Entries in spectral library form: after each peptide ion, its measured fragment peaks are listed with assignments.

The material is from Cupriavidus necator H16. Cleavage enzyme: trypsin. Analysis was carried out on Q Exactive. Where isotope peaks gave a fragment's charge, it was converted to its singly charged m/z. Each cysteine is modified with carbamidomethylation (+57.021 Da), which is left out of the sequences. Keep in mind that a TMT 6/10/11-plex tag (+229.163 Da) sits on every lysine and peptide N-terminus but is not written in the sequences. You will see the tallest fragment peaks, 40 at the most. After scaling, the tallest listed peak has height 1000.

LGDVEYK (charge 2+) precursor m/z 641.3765
110.072: 41
120.082: 30
136.077: 62 [imm Y]
173.151: 80
175.120: 35
176.161: 40
186.154: 53
188.161: 45
230.172: 895 [whole tag]
301.246: 93
315.261: 96 [a1]
329.241: 157
343.256: 101 [b1]
376.278: 223 [y1]
400.278: 34 [b2]
428.310: 78
515.305: 309 [b3]
539.342: 130 [y2]
546.384: 60
591.373: 35
614.374: 55 [b4]
668.383: 63 [y3]
672.426: 29
715.420: 26 [a5]
743.416: 117 [b5]
746.408: 30
767.452: 132 [y4]
817.443: 30
835.489: 35
853.500: 30
906.474: 36 [b6]
924.487: 40
934.561: 35
939.501: 114 [y6]
952.568: 29
1052.583: 57
1107.678: 41
1124.619: 521
1262.797: 98
1281.746: 1000 [precursor]
Match confidence: confident

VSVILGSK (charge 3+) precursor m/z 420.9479
103.040: 121
110.072: 88
120.082: 107
133.087: 76
136.077: 47
143.119: 48 [internal LG-CO]
149.025: 56
171.114: 39 [internal LG]
173.151: 74
175.120: 146
180.980: 65
198.990: 51
230.172: 447 [whole tag]
249.025: 44
259.087: 205
267.037: 52
277.098: 216
301.246: 88 [a1]
323.074: 294
329.242: 169 [b1]
376.278: 504 [y1]
384.044: 71
385.041: 273
398.263: 80 [b2-H2O]
403.230: 64
416.273: 578 [b2]
434.192: 76
463.310: 261 [y2]
476.311: 57
485.334: 42
487.347: 313 [a3]
497.331: 168 [b3-H2O]
502.321: 157 [y3-H2O]
515.342: 1000 [b3]
520.332: 832 [y3]
547.347: 42
600.432: 55 [a4]
628.426: 539 [b4]
633.416: 213 [y4]
815.543: 83
Match confidence: confident

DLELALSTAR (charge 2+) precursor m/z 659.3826
110.072: 138
112.088: 44 [imm R-NH3]
116.072: 25
120.082: 55
136.077: 64
143.119: 22
158.093: 59 [y1-NH3]
167.094: 29
168.078: 23
173.151: 38
175.120: 249 [y1]
186.154: 27
229.131: 36 [y2-NH3]
230.172: 277 [whole tag]
246.157: 22 [y2]
249.139: 22
273.214: 39
343.256: 29
345.199: 114 [b1]
376.278: 94
430.288: 28 [a2]
458.283: 48 [b2]
587.326: 121 [b3]
612.393: 23
618.359: 36 [y6]
700.410: 130 [b4]
704.467: 32
713.423: 26
731.443: 61 [y7]
771.447: 185 [b5]
860.487: 35 [y8]
884.533: 50 [b6]
953.554: 22 [b7-H2O]
973.570: 100 [y9]
1088.596: 31
1145.620: 32
1162.641: 320
1273.738: 39
1299.752: 57
1317.761: 1000 [precursor]
Match confidence: confident

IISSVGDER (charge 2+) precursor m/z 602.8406
102.056: 29 [imm E]
112.088: 42 [imm R-NH3]
116.072: 47
158.093: 67 [y1-NH3]
173.151: 39
175.120: 350 [y1]
183.089: 29
186.154: 29
230.172: 481 [whole tag]
269.126: 62
286.152: 56 [y2-H2O]
287.137: 69 [y2-NH3]
304.163: 1000 [y2]
315.261: 183 [a1]
343.256: 285 [b1]
345.199: 90
376.278: 61
444.269: 30
456.341: 132 [b2]
459.185: 29 [y4-NH3]
543.373: 85 [b3]
612.394: 52 [b4-H2O]
630.405: 129 [b4]
701.478: 27 [a5]
729.473: 51 [b5]
749.344: 75 [y7]
759.468: 44
786.494: 46 [b6]
862.430: 135 [y8]
901.522: 323 [b7]
975.513: 44
976.591: 73
1030.552: 31
1032.533: 30
1046.543: 99
1049.555: 327
1186.667: 29
1202.732: 90
1204.677: 737 [precursor]
1204.764: 62
Match confidence: confident

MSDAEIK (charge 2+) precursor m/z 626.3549
101.072: 28
110.072: 82
112.088: 58
120.082: 28
136.077: 52
143.119: 36
159.114: 36
165.078: 32
169.135: 38
173.151: 54
175.120: 117
176.161: 38
183.089: 54
186.154: 37
187.145: 35
188.161: 30
216.136: 31
230.172: 524 [whole tag]
333.218: 56 [a1]
345.198: 28
361.212: 72 [b1]
376.278: 237 [y1]
428.309: 44
489.362: 94 [y2]
563.272: 185 [b3]
618.404: 34 [y3]
634.309: 30 [b4]
689.442: 115 [y4]
735.354: 35 [a5]
763.351: 171 [b5]
876.435: 57 [b6]
891.500: 72 [y6]
894.451: 34
1022.543: 55
1076.559: 44
1094.579: 365
1097.590: 101
1190.714: 42
1233.694: 39
1251.707: 1000 [precursor]
Match confidence: confident

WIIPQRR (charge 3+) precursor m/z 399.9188
110.072: 214
112.088: 226 [imm R-NH3]
120.082: 478
133.087: 115
136.076: 103
143.119: 242
158.093: 115 [y1-NH3]
159.092: 145 [imm W]
173.151: 183
175.120: 854 [y1]
186.154: 106
200.140: 160
228.957: 195
230.172: 921 [whole tag]
261.135: 114
262.133: 143
287.970: 114
331.221: 131 [y2]
343.256: 106
376.278: 561
388.256: 114 [a1]
416.252: 623 [b1]
501.341: 399 [a2]
521.325: 136
529.336: 646 [b2]
532.381: 95
539.307: 609 [y4-NH3]
556.335: 484 [y4]
571.360: 198
583.359: 209
642.420: 95 [b3]
665.390: 103
765.477: 96 [y6-NH3]
782.508: 106 [y6]
893.478: 137
965.433: 96
1026.614: 94
1042.632: 310
1195.703: 172
1197.754: 1000 [precursor]
Match confidence: fairly confident